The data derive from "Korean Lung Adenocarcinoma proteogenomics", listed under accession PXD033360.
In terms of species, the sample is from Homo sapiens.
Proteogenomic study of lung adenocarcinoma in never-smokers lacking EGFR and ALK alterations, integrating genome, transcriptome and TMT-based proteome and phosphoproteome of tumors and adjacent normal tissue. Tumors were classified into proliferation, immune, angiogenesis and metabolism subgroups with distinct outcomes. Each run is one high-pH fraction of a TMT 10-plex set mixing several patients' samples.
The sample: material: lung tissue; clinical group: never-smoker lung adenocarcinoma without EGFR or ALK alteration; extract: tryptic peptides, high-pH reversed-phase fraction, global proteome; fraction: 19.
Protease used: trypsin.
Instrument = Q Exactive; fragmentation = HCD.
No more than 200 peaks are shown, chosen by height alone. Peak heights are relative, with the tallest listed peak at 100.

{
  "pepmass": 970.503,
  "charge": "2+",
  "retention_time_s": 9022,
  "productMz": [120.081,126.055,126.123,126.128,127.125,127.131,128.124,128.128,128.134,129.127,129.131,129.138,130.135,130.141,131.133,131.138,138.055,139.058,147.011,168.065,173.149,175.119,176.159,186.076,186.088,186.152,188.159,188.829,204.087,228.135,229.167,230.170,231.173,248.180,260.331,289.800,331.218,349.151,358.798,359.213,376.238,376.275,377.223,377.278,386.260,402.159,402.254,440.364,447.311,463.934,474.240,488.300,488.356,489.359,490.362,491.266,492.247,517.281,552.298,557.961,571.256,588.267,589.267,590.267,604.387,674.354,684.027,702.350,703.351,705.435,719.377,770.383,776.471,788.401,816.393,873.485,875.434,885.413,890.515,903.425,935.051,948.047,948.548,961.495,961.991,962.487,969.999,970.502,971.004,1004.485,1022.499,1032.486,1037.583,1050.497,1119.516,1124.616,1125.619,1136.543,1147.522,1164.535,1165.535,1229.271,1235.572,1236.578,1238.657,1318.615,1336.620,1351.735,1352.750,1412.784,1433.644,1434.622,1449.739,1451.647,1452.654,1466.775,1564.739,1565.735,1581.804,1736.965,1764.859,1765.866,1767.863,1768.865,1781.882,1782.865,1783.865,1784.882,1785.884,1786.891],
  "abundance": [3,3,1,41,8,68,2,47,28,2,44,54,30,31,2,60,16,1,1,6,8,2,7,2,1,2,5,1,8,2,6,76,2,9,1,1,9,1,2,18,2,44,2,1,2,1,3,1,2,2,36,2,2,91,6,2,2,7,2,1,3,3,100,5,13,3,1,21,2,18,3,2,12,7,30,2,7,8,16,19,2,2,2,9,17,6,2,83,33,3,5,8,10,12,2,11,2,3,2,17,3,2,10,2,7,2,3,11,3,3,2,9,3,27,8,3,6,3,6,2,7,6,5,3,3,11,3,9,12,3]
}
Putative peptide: (+229.16)-EDDLNSFNATDLK(+229.16)
ID confidence: confident
Intensity explained: 86%
Bonds covered: 12 of 12
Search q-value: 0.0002
Source protein: Leukotriene A-4 hydrolase (LTA4H, P09960)
Location: 481-493
Species: Homo sapiens
Measured neutral mass: 1938.991 Da
Order taken from the database: none
Marked peaks:
ion	m/z
immonium F	120.081
tag reporter	126.123
tag reporter	126.128
tag reporter	127.125
tag reporter	127.131
tag reporter	128.124
tag reporter	128.128
tag reporter	128.134
tag reporter	129.127
tag reporter	129.131
tag reporter	129.138
tag reporter	130.135
tag reporter	130.141
tag reporter	131.133
tag reporter	131.138
int. NA	186.088
int. LN	228.135
tag ion	230.170
tag ion 13C	231.173
a(1)	331.218
int. NSF	349.151
b(1)	359.213
y(1)	376.275
y(1) 13C	377.278
int. NATD	402.159
b(2)	474.240
y(2)	489.359
y(2) 13C	490.362
b(3)-H2O	571.256
b(3)	589.267
b(3) 13C	590.267
y(3)	604.387
a(4)	674.354
b(4)	702.350
b(4) 13C	703.351
y(4)	705.435
y(5)	776.471
a(5)	788.401
b(5)	816.393
y(6)-NH3	873.485
a(6)	875.434
b(6)-H2O	885.413
y(6)	890.515
b(6)	903.425
parent-H2O²⁺	961.495
parent-NH3²⁺	961.991
parent-NH3²⁺ 13C	962.487
parent²⁺	970.502
parent²⁺ 13C	971.004
a(7)	1022.499
b(7)-H2O	1032.486
y(7)	1037.583
b(7)	1050.497
y(8)	1124.616
y(8) 13C	1125.619
a(8)	1136.543
b(8)	1164.535
b(8) 13C	1165.535
b(9)	1235.572
b(9) 13C	1236.578
y(9)	1238.657
b(10)-H2O	1318.615
b(10)	1336.620
y(10)	1351.735
b(11)-H2O	1433.644
b(11)-NH3	1434.622
y(11)-NH3	1449.739
b(11)	1451.647
b(11) 13C	1452.654
y(11)	1466.775
b(12)	1564.739
b(12) 13C	1565.735
y(12)	1581.804